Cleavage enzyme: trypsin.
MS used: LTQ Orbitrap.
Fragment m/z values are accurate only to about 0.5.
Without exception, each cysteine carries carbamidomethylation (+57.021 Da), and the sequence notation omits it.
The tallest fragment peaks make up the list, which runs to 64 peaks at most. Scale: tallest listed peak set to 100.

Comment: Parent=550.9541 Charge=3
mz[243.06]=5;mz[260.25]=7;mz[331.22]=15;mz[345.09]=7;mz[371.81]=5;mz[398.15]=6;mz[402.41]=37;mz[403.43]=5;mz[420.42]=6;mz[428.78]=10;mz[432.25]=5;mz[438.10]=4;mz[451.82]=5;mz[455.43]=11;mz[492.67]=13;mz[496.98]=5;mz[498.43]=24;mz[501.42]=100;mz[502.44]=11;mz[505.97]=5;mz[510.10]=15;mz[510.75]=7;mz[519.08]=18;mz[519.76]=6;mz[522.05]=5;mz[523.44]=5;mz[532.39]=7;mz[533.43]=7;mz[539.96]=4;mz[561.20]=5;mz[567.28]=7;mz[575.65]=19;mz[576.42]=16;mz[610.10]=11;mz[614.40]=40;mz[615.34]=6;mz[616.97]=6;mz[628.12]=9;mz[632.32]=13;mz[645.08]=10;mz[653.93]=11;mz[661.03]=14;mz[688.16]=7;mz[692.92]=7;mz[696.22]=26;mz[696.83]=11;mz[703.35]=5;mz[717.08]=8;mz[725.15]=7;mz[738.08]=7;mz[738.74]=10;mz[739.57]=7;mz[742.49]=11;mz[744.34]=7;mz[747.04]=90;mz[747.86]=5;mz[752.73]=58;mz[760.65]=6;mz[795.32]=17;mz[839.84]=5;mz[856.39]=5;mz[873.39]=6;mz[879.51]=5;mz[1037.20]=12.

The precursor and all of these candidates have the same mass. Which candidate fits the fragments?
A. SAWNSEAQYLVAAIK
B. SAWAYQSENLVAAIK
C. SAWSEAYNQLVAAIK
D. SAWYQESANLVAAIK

SAWSEAYNQLVAAIK, listed as C.

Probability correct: 99%
Explained peaks: 501.42 (y5), 747.04 (y13++), 752.73 (b14++), 614.40 (y6), 402.41 (y4), 696.22 (b13++), 575.65 (b10++), 519.08 (b9++), 795.32 (b7), 510.10 (y9++ or b9-H2O++), 331.22 (y3), 661.03 (b12++), 632.32 (b6), 742.49 (y7), 653.93 (y12++), 502.44 (y5 iso1), 455.43 (b8++), 428.78 (y8++), 645.08 (y12-H2O++), 260.25 (y2), 345.09 (b3), 398.15 (b7++), 615.34 (y6 iso1), 403.43 (y4 iso1), 561.20 (b5), 432.25 (b4), 371.81 (y7++)